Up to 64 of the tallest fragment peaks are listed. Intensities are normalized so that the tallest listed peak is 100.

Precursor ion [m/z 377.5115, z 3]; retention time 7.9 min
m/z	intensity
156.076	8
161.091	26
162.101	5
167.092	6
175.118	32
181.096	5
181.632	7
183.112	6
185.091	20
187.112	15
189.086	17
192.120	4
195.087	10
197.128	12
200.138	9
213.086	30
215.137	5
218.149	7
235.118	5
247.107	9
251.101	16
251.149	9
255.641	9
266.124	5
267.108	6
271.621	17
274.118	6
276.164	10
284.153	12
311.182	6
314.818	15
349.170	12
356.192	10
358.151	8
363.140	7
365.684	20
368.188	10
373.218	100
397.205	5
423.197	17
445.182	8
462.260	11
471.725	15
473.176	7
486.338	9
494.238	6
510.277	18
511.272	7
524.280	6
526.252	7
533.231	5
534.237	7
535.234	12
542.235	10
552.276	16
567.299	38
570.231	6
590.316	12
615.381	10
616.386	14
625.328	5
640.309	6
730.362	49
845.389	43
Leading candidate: STPDYGHPTR
How sure: confident, 99%
Mods: none
Elemental formula: C48H71N15O17
Monoisotopic mass: 1129.5152 Da
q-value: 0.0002
Source protein: Aminopeptidase Y (APE3, P37302)
Residues: 98-107
Order not shown by the fragments: S1-T2
Annotated peaks: 161.091 -> a2, 167.092 -> int GH-CO, 175.118 -> y1, 185.091 -> int PD-CO, 187.112 -> y3 2+, 189.086 -> b2, 195.087 -> int GH, 213.086 -> int PD, 235.118 -> int HP, 255.641 -> y4 2+, 276.164 -> y2, 284.153 -> y5 2+, 314.818 -> y8 3+, 356.192 -> y3-NH3, 358.151 -> int YGH, 365.684 -> y6 2+, 373.218 -> y3, 423.197 -> y7 2+, 471.725 -> y8 2+, 473.176 -> int DYGH, 510.277 -> y4, 567.299 -> y5, 570.231 -> int PDYGH, 730.362 -> y6, 845.389 -> y7

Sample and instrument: The sample originates from Saccharomyces cerevisiae. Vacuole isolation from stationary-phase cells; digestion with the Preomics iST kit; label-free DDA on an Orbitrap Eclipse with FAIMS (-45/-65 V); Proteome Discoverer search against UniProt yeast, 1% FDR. Enzymatic digestion was performed using trypsin. MS/MS on Orbitrap Eclipse, fragmentation by HCD.